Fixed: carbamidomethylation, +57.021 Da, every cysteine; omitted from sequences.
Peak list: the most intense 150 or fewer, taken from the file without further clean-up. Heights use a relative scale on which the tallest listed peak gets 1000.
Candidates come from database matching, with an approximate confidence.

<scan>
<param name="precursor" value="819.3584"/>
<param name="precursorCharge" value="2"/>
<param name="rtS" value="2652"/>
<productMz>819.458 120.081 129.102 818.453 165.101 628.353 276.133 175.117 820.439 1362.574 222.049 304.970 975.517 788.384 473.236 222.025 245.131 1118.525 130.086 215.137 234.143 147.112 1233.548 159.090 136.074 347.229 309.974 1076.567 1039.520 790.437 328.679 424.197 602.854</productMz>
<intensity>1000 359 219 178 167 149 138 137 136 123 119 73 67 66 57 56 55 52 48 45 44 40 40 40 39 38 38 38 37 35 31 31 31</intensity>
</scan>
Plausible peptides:
#1 FQEDGSWCPMRPK	0.99
Formula: C71H104N20O21S2; Calculated monoisotopic mass: 1636.7126 Da; Share of listed intensity explained: 34%; Cleavages seen: 6 of 12; Observed mass: 1636.702 Da; Order not shown by the fragments: F1-Q2, G5-W7, P9-P12
What each peak is: 120.081 is F immonium, 129.102 is y1-H2O, 628.353 is y5, 276.133 is b2, 1362.574 is y11, 788.384 is y6, 1118.525 is y9, 130.086 is y1-NH3, 147.112 is y1, 1233.548 is y10, 159.090 is W immonium

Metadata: The biological source of the sample is Mus musculus. Experimental condition: material: male germ cells; fraction: fraction 2. Protease for the digest: trypsin. The peptide ions were fragmented by HCD; the mass spectrometer was Q Exactive HF.